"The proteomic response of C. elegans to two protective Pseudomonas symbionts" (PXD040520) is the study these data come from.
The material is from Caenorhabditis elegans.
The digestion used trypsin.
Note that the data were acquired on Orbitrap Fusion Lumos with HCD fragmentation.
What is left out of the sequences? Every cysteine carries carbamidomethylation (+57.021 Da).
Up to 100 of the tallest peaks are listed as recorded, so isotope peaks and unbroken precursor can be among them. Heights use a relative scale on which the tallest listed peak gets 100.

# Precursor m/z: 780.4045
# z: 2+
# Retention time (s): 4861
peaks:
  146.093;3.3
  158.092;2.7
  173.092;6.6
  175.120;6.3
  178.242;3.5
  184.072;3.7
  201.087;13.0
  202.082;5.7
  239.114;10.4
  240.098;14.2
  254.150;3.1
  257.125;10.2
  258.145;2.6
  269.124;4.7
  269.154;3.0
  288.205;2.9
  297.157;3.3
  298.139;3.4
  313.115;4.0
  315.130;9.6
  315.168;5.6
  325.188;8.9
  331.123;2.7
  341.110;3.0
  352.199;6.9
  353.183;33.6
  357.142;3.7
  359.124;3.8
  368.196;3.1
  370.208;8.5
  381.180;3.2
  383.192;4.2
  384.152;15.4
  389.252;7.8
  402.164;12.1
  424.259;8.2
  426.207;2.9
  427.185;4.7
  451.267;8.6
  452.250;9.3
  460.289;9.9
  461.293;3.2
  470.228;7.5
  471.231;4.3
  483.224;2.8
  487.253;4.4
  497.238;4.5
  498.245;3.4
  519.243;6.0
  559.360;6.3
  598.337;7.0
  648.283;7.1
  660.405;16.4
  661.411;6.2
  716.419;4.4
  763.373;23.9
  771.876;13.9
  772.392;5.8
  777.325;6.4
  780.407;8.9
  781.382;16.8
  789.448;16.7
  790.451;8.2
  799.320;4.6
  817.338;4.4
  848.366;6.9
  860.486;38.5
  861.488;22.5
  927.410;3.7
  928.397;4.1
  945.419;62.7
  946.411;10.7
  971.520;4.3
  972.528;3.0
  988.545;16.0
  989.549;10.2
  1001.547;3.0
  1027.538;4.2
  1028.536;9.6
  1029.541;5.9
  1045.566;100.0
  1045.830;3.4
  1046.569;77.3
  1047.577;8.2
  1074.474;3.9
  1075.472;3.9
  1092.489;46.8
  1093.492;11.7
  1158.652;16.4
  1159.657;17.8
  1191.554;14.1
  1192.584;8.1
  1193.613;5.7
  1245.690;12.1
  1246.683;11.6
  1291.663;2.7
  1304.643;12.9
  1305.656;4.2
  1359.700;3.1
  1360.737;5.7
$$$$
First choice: AENSLGQAETVATIR, probability 0.99
Modifications: none
Calculated monoisotopic mass: 1558.7951 Da
Protein: Kettin homolog (ketn-1, V6CLP5)
Protein's organism: Caenorhabditis elegans
Observed mass: 1558.794 Da
Stretches of unproven order: A1-E2
Fragment assignments:
1045.57 y10
1046.57 y10+i
860.49 y8
861.49 y8+i
1159.66 y11+i
789.45 y7
1158.65 y11
660.41 y6
988.55 y9
384.15 b4-H2O
201.09 b2
402.16 b4
1245.69 y12
1246.68 y12+i
989.55 y9+i
460.29 y4
315.13 b3
1028.54 y10-NH3
780.41 precursor^2
1047.58 y10+2i
790.45 y7+i
389.25 y3
173.09 a2
559.36 y5
175.12 y1
661.41 y6+i
1029.54 y10-NH3+i
202.08 internal NS
315.17 internal NSL
497.24 b5-H2O
971.52 y9-NH3
313.12 internal ENS-H2O
184.07 internal NS-H2O
297.16 internal NSL-H2O
461.29 y4+i
972.53 y9-NH3+i
288.21 y2
158.09 y1-NH3
331.12 internal ENS
258.15 internal SLG
Probable second peptide in the scan: QQLVFPAEENEEK/2 at m/z 780.88, with b2 257.13, b3 370.21, y4 519.24, y5 648.28, y6 777.33, y7 848.37, y8 945.42, y9 1092.49, y10 1191.55, y11 1304.64